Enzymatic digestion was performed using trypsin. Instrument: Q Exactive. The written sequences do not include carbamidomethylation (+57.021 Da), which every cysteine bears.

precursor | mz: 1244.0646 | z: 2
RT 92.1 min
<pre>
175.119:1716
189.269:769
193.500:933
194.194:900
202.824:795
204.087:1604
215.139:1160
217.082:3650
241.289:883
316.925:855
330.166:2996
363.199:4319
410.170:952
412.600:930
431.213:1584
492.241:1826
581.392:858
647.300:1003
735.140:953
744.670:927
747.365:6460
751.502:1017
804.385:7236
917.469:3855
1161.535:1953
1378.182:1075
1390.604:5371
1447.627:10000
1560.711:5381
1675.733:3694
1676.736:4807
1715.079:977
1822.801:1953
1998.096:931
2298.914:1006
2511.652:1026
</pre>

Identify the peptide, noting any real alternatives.
SEITSFFDLGGGDEDLGPSAESTR
Estimated confidence: 99%

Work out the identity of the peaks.
y1: 175.119
internal IT: 215.139
b2: 217.082
b3: 330.166
y3: 363.199
internal FFD: 410.170
b4: 431.213
y4: 492.241
b6-H2O: 647.300
y7: 747.365
y8: 804.385
y9: 917.469
y11: 1161.535
y14: 1390.604
y15: 1447.627
y16: 1560.711
y17: 1675.733
y17 M+1: 1676.736
y18: 1822.801

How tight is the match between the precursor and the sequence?
A theoretical m/z of 1244.0615 puts the error at +2.5 ppm.

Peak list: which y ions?
y1, y3, y4, y7, y8, y9, y11, y14, y15, y16, y17 and y18.